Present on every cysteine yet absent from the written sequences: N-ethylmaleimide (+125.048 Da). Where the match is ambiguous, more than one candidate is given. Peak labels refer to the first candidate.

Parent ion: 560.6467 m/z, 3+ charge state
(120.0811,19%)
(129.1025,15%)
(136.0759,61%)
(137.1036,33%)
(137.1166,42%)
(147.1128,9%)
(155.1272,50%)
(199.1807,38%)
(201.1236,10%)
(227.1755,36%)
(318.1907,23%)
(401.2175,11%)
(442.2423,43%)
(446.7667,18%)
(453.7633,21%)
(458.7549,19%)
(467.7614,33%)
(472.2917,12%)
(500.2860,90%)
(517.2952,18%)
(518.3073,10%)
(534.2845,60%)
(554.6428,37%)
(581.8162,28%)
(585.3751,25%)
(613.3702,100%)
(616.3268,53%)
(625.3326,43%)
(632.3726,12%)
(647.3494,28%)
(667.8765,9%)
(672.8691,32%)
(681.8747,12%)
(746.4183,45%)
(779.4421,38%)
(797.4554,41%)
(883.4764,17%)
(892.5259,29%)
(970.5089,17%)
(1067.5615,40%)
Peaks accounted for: 155.13 is y1 +K[+8.0142]; 318.19 is y2 +Y; 518.31 is y4 +SL; 647.35 is y5 +E; 746.42 is y6 +V; 883.48 is y7 +H; 442.24 is y7²⁺; 970.51 is y8 +S; 1067.56 is y9 +P; 534.28 is y9²⁺; 401.22 is b3 +R[+10.0083]AY; 500.29 is b4 +V; 613.37 is b5 +I; 797.46 is b7 +PS; 467.76 is b8²⁺ +H; 517.30 is b9²⁺ +V; 581.82 is b10²⁺ +E; 625.33 is b11²⁺ +S; 681.87 is b12²⁺ +L; 137.12 is y1-H2O; 779.44 is b7-H2O; 458.75 is b8-H2O²⁺; 616.33 is b11-H2O²⁺; 672.87 is b12-H2O²⁺; 472.29 is a4; 585.38 is a5; 554.64 is parent-H2O³⁺; 201.12 is internal-SL; 136.08 is imm Y
Sequences that fit:
1. R[+10.0083]AYVIPSHVESLYK[+8.0142] [very strong]
Formula: C65[13C]12H120N14[15N]6O21 | Calculated monoisotopic mass: 1678.9162 Da | Intensity explained: 81% | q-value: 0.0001 | From protein: Nicotinate phosphoribosyltransferase (Naprt, Q9VQX4) | Species: Drosophila melanogaster | Observed mass: 1678.918 Da

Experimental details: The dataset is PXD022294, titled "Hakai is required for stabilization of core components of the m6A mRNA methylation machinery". Organism of origin: Drosophila melanogaster. Experimental condition: strain: S2R+; material: cells; silac mix: Hakai knockdown (heavy) vs lacZ control knockdown (light), forward. Proteins were proteolysed with trypsin. Data were collected with HCD fragmentation on Q Exactive Plus.